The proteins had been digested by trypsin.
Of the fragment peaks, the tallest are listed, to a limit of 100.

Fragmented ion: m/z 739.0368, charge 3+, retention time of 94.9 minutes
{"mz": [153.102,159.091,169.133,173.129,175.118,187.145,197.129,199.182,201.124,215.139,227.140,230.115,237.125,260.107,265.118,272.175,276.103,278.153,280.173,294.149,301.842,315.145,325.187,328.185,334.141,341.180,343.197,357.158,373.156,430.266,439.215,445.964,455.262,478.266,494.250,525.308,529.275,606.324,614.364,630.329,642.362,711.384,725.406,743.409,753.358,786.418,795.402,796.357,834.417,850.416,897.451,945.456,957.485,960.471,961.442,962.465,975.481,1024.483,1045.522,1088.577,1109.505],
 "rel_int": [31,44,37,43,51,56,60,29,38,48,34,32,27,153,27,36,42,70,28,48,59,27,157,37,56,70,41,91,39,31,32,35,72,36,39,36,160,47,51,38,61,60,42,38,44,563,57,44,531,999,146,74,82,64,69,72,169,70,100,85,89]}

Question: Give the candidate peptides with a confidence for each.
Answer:
1) LTQWLTYSLMQPM[+15.9949]QSIMK, 90%
2) LTQWLTYSLM[+15.9949]QPMQSIMK, 10%

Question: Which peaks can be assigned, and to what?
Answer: y2 = 278.153, y4 = 478.266, y5 = 606.324, y6 = 753.358, y7 = 850.416, y9 = 1109.505, b2 = 215.139, b3 = 343.197, b4 = 529.275, b5 = 642.362, b6 = 743.409, y7-CH4SO = 786.418, y8-H2O = 960.471, y8-NH3 = 961.442, b2-H2O = 197.129, b3-H2O = 325.187, b6-H2O = 725.406, b8-H2O = 975.481, b9-H2O = 1088.577, a2 = 187.145, a5 = 614.364, int. SL-CO = 173.129, int. SL = 201.124, int. TQ = 230.115, int. TY-CO = 237.125, int. MQ = 260.107, int. TY = 265.118, int. M[+15.9949]Q = 276.103, int. QW = 315.145, int. MQP = 357.158, int. QPM[+15.9949] = 373.156, immonium W = 159.091

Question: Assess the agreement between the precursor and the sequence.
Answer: The error is -0.1 ppm relative to the theoretical m/z of 739.0368.